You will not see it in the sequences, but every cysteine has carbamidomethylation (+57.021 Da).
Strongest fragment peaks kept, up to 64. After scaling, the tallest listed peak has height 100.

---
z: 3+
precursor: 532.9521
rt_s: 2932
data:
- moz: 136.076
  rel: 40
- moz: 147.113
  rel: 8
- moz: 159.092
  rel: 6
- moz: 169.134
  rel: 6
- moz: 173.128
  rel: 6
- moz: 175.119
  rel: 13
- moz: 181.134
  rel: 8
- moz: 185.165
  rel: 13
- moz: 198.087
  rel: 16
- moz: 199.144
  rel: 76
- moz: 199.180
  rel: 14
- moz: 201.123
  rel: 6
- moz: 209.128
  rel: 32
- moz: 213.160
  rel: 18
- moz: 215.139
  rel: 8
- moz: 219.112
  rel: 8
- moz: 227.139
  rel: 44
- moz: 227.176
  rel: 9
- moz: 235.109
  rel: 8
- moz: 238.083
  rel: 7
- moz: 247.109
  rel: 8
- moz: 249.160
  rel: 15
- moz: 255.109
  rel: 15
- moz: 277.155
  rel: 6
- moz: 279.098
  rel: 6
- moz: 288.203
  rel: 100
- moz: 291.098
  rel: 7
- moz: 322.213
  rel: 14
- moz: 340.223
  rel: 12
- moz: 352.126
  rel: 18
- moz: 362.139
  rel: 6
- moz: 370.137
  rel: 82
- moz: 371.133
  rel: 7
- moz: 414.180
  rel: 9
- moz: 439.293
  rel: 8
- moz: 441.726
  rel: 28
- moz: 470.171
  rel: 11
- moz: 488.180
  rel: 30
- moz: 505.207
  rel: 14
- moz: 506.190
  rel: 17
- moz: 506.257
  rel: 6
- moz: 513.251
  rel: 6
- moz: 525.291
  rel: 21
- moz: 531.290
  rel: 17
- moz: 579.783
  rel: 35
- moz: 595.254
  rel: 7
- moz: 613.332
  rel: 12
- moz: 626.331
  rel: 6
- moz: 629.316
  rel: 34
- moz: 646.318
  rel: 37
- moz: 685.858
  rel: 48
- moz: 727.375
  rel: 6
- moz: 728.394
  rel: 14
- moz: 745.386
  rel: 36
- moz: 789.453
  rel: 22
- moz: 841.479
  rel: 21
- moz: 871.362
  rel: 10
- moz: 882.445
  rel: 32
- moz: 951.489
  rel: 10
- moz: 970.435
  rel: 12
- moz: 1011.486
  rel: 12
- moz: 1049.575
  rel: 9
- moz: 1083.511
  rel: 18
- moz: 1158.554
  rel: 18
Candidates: {"[+26.0157]-VTLVFEHVDQDLR": "75%"}
Neutral mass: 1595.834 Da
Annotation: 175.12 = y1; 288.20 = y2; 531.29 = y4; 646.32 = y5; 745.39 = y6; 882.45 = y7; 441.73 = y7++; 1011.49 = y8; 1158.55 = y9; 579.78 = y9++; 629.32 = y10++; 685.86 = y11++; 227.14 = b2; 340.22 = b3; 439.29 = b4; 727.38 = y6-H2O; 209.13 = b2-H2O; 322.21 = b3-H2O; 199.14 = a2; 185.17 = LV-CO internal; 213.16 = LV internal; 215.14 = TL internal; 414.18 = FEH internal

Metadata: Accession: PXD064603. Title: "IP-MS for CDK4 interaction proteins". The sample under study is from Homo sapiens. The sample: strain: HEK-293T; material: cells; genotype: Flag-CDK4 overexpression; treatment: anti-Flag immunoprecipitation; time: 48 h after transfection; extract: Flag M2-agarose pull-down, SDS-PAGE. Digestion: trypsin. Spectra were recorded on Orbitrap Fusion Lumos using HCD fragmentation.